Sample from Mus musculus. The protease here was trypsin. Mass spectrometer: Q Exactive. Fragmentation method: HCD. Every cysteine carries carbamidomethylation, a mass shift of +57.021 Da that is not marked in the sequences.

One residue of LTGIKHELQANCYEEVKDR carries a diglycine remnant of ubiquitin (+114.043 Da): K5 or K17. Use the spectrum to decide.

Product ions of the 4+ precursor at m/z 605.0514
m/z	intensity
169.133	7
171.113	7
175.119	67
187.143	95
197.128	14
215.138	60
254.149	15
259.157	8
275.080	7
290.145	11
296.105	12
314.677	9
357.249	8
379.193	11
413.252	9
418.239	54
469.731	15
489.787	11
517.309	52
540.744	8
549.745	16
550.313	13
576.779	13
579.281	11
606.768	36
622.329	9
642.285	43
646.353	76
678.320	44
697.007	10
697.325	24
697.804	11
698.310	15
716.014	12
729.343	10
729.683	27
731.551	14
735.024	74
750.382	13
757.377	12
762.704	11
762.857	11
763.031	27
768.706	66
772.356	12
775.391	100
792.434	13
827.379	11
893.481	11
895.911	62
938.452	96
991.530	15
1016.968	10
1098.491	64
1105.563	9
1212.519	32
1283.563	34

The evidence from y5 at 646.353, y6 at 775.391 and y7 at 938.452 fits K5 and not K17. So it is K5: LTGIK(+114.04)HELQANCYEEVKDR.

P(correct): 99%
Assignments: y6 at 775.391, y7 at 938.452, a2 at 187.143, y5 at 646.353, y17³⁺ at 735.024, y1 at 175.119, y18³⁺ at 768.706, y8 at 1098.491, y14²⁺ at 895.911, b2 at 215.138, y3 at 418.239, y4 at 517.309, y15³⁺ at 678.320, y10²⁺ at 642.285, y9²⁺ at 606.768, y10 at 1283.563, y9 at 1212.519, y8²⁺ at 549.745, y11-NH3²⁺ 13C at 698.310, b3-H2O at 254.149, y7²⁺ at 469.731, b2-H2O at 197.128, y18⁴⁺ at 576.779, y16³⁺ at 716.014, y6-H2O at 757.377, y12²⁺ at 762.857, y13²⁺ at 827.379, y2 at 290.145, b7 at 893.481, y6-H2O²⁺ at 379.193, y11-NH3²⁺ at 697.804, y15²⁺ at 1016.968, y5-H2O²⁺ at 314.677, int(IK(+114.04)HE) at 622.329, int(GIK(+114.04)) at 413.252, y8-H2O²⁺ at 540.744, y4²⁺ at 259.157, int(NC) at 275.080, int(GI) at 171.113